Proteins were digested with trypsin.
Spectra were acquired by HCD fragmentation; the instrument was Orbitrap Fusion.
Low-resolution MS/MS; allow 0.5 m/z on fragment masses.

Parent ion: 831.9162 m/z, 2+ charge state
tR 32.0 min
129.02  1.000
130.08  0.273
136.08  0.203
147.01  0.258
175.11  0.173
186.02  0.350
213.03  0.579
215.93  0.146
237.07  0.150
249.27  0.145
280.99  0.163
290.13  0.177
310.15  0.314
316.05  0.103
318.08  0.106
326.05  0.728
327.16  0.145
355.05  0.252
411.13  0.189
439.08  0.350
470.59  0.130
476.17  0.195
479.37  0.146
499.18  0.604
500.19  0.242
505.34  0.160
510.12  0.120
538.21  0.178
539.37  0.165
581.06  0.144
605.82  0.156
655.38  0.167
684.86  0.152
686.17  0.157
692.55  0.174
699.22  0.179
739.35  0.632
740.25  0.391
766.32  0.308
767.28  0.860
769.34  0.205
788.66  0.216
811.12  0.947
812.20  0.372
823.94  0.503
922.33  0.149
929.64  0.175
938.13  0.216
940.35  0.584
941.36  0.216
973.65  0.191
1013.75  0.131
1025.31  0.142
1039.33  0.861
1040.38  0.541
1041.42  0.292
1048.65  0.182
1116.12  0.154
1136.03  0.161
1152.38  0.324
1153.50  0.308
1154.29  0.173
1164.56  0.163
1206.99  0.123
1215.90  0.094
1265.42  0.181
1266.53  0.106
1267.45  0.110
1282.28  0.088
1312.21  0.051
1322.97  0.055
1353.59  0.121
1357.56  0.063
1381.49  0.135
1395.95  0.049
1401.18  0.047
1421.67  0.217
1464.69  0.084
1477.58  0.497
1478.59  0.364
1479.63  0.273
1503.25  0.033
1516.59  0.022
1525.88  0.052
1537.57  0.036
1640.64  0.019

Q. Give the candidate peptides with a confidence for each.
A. GKPDIIVQEDEEYK (99%)

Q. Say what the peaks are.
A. 129.02 y1-H2O | 136.08 imm(Y) | 147.01 y1 | 186.02 b2 | 310.15 y2 | 439.08 y3 | 470.59 y7(2+) | 739.35 y12(2+) | 940.35 y7 | 941.36 y7 iso1 | 1039.33 y8 | 1040.38 y8 iso1 | 1152.38 y9 | 1265.42 y10 | 1266.53 y10 iso1 | 1353.59 b12 | 1477.58 y12 | 1478.59 y12 iso1 | 1516.59 b13

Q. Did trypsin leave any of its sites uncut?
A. Zero.

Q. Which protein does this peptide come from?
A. Acetyl-CoA acetyltransferase A, mitochondrial (acat1-a, Q6NU46), residues 237 to 250; it is shared, with other genes numbering 2.

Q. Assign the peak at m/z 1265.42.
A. The signal at m/z 1265.42 corresponds to y10, namely the last 10 residues (IIVQEDEEYK), charge 1+.

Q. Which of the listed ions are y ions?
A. y1, y2, y3, y7, y8, y9, y10 and y12.